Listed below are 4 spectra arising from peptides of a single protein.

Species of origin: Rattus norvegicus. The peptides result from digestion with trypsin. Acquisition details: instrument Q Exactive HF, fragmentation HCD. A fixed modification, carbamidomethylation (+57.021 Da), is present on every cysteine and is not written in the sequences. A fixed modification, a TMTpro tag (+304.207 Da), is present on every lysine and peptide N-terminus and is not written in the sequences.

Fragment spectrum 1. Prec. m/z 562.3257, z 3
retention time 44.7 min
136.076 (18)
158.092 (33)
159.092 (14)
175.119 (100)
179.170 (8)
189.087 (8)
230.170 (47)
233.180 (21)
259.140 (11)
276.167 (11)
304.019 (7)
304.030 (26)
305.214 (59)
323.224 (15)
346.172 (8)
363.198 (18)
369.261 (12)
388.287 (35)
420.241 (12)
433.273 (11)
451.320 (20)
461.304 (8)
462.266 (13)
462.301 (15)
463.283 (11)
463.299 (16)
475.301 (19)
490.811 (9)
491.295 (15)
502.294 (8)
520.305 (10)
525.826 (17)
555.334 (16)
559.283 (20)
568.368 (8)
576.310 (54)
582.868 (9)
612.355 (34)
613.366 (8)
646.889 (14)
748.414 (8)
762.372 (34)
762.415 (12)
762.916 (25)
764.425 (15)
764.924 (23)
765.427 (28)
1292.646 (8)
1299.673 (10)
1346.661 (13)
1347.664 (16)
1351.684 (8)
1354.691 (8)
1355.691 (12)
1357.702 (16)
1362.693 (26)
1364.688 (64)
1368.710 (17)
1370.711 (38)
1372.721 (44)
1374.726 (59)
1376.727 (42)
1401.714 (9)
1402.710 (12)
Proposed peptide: WKGENVSTR, 0.99
Assignments:
y1-NH3: 158.092
imm. W: 159.092
y1: 175.119
y2-NH3: 259.140
y2: 276.167
cleaved tag: 305.214
y3-NH3: 346.172
y3: 363.198
y4: 462.266
b2^2+: 462.301
a1: 463.299
b3^2+: 490.811
b1: 491.295
b4^2+: 555.334
y5-NH3: 559.283
y5: 576.310
b5^2+: 612.355
y7: 762.372

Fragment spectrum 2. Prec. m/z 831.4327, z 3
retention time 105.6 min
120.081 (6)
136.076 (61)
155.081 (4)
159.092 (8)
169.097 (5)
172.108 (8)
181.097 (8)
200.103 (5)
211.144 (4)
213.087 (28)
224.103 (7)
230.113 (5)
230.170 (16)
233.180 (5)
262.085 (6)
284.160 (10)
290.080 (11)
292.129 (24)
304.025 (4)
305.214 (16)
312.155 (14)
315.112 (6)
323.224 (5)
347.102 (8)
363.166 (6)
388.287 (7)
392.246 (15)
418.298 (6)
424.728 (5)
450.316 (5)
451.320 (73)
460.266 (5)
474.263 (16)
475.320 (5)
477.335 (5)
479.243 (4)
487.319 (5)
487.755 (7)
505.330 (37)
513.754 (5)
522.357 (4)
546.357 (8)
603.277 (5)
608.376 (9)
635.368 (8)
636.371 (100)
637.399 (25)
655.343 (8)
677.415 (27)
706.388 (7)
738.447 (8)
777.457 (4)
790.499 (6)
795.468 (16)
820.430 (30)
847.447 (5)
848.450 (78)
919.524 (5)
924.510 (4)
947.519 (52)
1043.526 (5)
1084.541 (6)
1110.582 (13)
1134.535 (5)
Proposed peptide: SLMPDVYQAVCEGTWK, 0.99
Assignments:
imm. Y: 136.076
imm. W: 159.092
internal QA-CO: 172.108
internal QA: 200.103
internal PD: 213.087
internal CE-CO: 262.085
internal CE: 290.080
internal YQ: 292.129
cleaved tag: 305.214
internal PDV: 312.155
internal CEG: 347.102
internal YQA: 363.166
b1: 392.246
y1: 451.320
a2: 477.335
b2-H2O: 487.319
b2: 505.330
internal PDVYQ: 603.277
a3: 608.376
b3: 636.371
y2: 637.399
y3: 738.447
y4-H2O: 777.457
y4: 795.468
b5: 848.450
a6: 919.524
y5: 924.510
b6: 947.519
y6: 1084.541
b7: 1110.582

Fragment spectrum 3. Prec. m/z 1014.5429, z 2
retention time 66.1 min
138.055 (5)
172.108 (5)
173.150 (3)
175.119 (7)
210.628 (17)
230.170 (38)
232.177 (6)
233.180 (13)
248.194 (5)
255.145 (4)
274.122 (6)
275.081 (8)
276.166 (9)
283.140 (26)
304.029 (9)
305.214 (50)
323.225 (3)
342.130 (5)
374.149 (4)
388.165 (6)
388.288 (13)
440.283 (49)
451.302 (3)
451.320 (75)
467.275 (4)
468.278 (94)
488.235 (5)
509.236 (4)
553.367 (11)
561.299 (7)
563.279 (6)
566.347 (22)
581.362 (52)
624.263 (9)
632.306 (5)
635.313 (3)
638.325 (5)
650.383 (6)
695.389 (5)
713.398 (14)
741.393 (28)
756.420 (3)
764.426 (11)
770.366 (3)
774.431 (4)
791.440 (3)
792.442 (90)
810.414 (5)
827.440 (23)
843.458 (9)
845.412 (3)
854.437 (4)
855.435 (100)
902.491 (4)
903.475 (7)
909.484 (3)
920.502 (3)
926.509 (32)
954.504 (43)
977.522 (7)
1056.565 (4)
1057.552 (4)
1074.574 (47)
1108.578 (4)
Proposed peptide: YLCNVPGQPEDK, 0.99
Assignments:
internal LC: 274.122
internal CN: 275.081
internal PGQ: 283.140
cleaved tag: 305.214
internal PED: 342.130
internal CNV: 374.149
internal LCN: 388.165
a1: 440.283
y1: 451.320
b1: 468.278
internal PGQPE: 509.236
a2: 553.367
y2: 566.347
b2: 581.362
internal PGQPED: 624.263
y3: 695.389
a3: 713.398
b3: 741.393
y4-H2O: 774.431
y4: 792.442
a4: 827.440
b4: 855.435
y5-H2O: 902.491
y5-NH3: 903.475
y5: 920.502
a5: 926.509
b5: 954.504
y6: 977.522
y7-H2O: 1056.565
y7-NH3: 1057.552
y7: 1074.574
b7: 1108.578

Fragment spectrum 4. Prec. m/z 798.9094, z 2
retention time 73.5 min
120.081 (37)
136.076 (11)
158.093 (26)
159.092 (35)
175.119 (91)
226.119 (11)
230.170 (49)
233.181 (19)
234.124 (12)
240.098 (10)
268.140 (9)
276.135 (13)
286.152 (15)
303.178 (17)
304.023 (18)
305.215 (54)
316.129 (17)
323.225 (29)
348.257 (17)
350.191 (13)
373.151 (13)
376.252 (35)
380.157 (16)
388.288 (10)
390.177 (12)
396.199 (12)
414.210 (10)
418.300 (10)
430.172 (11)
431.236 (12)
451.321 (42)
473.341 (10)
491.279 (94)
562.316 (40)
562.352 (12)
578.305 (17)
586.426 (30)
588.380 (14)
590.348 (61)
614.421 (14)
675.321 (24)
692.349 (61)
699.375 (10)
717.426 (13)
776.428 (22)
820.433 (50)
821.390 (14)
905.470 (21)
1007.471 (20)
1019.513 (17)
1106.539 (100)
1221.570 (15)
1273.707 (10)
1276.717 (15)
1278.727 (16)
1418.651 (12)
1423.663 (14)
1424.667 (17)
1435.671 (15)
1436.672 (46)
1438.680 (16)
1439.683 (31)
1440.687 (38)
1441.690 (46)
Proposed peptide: ADVWENFQQR, 0.99
Assignments:
imm. F: 120.081
y1-NH3: 158.093
imm. W: 159.092
y1: 175.119
internal FQ: 276.135
y2-NH3: 286.152
y2: 303.178
cleaved tag: 305.215
internal WE: 316.129
a1: 348.257
b1: 376.252
internal NFQ: 390.177
y3-NH3: 414.210
internal WEN: 430.172
y3: 431.236
b2: 491.279
a3: 562.352
y4: 578.305
b3: 590.348
y5-NH3: 675.321
y5: 692.349
b4: 776.428
y6: 821.390
b5: 905.470
y7: 1007.471
b6: 1019.513
y8: 1106.539
y9: 1221.570

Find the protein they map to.
Long-chain fatty acid transport protein 5 (Slc27a5, Q9ES38).

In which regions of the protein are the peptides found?
YLCNVPGQPEDK (388-399), ADVWENFQQR (413-422), WKGENVSTR (557-565), SLMPDVYQAVCEGTWK (674-689).

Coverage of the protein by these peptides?
47 out of 690 residues (7%).